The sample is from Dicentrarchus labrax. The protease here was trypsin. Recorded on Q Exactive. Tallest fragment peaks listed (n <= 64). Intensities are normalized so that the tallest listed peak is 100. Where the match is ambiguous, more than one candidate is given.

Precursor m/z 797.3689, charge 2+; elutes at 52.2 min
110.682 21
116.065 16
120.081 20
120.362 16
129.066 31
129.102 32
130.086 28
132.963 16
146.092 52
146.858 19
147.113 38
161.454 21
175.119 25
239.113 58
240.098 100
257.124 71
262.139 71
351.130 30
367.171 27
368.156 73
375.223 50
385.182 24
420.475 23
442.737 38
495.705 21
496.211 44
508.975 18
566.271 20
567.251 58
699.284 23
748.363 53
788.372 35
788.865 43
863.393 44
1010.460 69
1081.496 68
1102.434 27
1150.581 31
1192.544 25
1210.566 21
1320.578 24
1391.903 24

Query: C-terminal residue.
Lysine, i.e. K.

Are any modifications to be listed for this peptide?
Yes, list carbamidomethylation on C9.

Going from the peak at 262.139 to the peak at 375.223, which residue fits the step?
The match is leucine or isoleucine (L/I): gap 113.084, residue mass 113.084.

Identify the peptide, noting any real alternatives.
#1 QQQQAFDNC(+57.02)VLDK - very strong

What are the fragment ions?
imm. F = 120.08, y1-H2O = 129.10, y1-NH3 = 130.09, y1 = 147.11, b2-H2O = 239.11, b2-NH3 = 240.10, b2 = 257.12, y2 = 262.14, b3-H2O = 367.17, b3-NH3 = 368.16, y3 = 375.22, b3 = 385.18, b4-NH3 = 496.21, b5-H2O = 566.27, b5-NH3 = 567.25, y6 = 748.36, y7 = 863.39, y8 = 1010.46, y9 = 1081.50, b9-H2O = 1102.43, y11-NH3 = 1320.58

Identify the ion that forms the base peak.
The peak at m/z 240.098 comes from b2-NH3, that is, the first 2 residues (QQ), charge 1+ after loss of ammonia.

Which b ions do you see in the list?
b2 and b3.

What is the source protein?
NADH dehydrogenase [ubiquinone] 1 alpha subcomplex subunit 8 (ndufa8, A0A8P4KGE9), residues 101 to 113.